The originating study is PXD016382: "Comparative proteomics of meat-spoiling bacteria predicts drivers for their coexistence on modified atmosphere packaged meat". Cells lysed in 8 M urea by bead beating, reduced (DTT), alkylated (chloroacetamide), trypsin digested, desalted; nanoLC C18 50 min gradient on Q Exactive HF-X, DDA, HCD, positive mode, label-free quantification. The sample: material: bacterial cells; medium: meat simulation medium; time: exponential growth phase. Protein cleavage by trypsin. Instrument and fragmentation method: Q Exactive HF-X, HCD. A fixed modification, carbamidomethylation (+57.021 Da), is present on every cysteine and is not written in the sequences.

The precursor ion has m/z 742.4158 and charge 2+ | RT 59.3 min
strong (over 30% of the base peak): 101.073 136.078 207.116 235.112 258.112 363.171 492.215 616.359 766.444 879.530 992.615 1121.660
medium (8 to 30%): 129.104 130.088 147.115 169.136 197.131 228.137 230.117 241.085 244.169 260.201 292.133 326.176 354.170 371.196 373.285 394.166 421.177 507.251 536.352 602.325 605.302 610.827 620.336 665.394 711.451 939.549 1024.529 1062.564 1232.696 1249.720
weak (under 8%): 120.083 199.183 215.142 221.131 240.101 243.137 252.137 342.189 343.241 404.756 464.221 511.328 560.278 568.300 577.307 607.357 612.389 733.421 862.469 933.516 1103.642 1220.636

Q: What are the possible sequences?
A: AYQEILTEYLLK
Confidence in the match: 0.99
Could also be: n/a

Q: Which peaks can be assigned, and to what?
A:
  101.073 Q immonium
  129.104 y1-H2O
  130.088 y1-NH3
  136.078 Y immonium
  147.115 y1
  197.131 int(LT-H2O)
  207.116 a2
  215.142 int(LT)
  230.117 int(QE-CO)
  235.112 b2
  240.101 int(QE-H2O)
  243.137 int(EI)
  258.112 int(QE)
  260.201 y2
  292.133 int(YQ)
  363.171 b3
  371.196 int(QEI)
  373.285 y3
  394.166 int(TEY)
  421.177 int(YQE)
  464.221 a4
  492.215 b4
  507.251 int(LTEY)
  536.352 y4
  577.307 a5
  605.302 b5
  616.359 y10-H2O++
  665.394 y5
  766.444 y6
  879.530 y7
  992.615 y8
  1103.642 y9-H2O
  1121.660 y9
  1232.696 y10-NH3
  1249.720 y10
Likely co-fragmented peptide: SLKPVSVPMLIEANELYVPK (3+, m/z 743.10): y2 244.169, y3 343.241, b7 711.451, y8 933.516, b9 939.549, y9 1062.564